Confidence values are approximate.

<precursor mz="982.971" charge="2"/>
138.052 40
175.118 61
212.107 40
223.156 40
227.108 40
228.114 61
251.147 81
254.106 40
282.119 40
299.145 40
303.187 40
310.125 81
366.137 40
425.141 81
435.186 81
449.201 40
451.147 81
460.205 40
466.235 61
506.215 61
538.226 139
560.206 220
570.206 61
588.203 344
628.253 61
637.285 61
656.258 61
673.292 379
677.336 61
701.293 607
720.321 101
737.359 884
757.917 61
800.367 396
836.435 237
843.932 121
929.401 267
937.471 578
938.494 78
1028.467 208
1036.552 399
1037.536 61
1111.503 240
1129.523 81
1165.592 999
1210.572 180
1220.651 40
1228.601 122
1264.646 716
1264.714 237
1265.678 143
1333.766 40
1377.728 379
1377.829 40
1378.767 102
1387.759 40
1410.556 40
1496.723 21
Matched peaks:
1165.592  y11
737.359  y7
1264.646  y12
701.293  b6
937.471  y9
1036.552  y10
800.367  b7
673.292  a6
1377.728  y13
588.203  b5
929.401  b8
1111.503  b10-H2O
836.435  y8
1028.467  b9
1210.572  b11-H2O
1228.601  b11
843.932  y16^2+
720.321  y7-NH3
425.141  int. DGDH
435.186  int. PSSY
451.147  b4
1129.523  b10
175.118  y1
466.235  y4
Rank 1: YDGDHLVEVTVPSSYAGR 99%
Explained intensity: 77%
Precursor neutral mass: 1963.927 Da
Stretches of unproven order: Y1-D2, G3-D4, P12-S14, Y15-G17

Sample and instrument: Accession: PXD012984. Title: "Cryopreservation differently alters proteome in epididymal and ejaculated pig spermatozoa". The sample derives from Sus scrofa domesticus. Proteins were proteolysed with trypsin. Instrument: TripleTOF 5600.